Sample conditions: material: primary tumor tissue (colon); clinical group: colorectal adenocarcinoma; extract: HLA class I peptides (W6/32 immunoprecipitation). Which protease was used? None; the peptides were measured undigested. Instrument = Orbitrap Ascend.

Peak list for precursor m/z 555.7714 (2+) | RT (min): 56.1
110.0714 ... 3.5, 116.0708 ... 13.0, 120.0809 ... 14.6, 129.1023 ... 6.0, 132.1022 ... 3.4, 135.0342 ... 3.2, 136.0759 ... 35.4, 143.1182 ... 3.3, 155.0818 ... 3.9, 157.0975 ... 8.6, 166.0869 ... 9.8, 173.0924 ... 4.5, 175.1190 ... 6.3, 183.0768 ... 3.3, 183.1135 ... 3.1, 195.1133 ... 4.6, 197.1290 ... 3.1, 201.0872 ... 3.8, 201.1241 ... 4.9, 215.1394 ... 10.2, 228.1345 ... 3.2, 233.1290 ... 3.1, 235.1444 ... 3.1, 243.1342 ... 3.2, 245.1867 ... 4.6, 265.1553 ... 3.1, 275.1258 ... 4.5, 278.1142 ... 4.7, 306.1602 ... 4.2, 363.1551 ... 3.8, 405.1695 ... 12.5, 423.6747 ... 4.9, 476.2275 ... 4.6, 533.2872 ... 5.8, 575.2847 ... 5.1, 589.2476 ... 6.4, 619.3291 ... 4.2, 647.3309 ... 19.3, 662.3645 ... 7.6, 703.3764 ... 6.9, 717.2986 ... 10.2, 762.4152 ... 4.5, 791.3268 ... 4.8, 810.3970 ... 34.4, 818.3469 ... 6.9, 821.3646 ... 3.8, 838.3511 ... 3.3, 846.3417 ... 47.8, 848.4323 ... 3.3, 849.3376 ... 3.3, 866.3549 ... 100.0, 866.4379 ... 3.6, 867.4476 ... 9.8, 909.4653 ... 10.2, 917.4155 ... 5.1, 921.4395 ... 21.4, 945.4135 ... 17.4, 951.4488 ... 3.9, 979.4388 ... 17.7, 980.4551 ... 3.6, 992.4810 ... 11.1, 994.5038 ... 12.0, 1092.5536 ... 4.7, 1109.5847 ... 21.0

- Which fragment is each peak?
  y1+ = 132.10; y2+ = 245.19; b2+ = 275.13; b5+ = 589.25; b7++ = 405.17; b8+ = 866.35; b9+ = 979.44; b7-H2O+ = 791.33; a9+ = 951.45; GGL internal = 228.13; YGG internal = 278.11; imm. H = 110.07; imm. Y = 136.08

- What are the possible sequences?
  HHAQDYGGLL
Est. probability: 0.99
Likely also present: EAVYNNIMR/2 at m/z 555.28, with y1+ = 175.12; b2+ = 201.09; y2+ = 306.16; y4+ = 533.29; y5+ = 647.33; y6+ = 810.40; y7+ = 909.47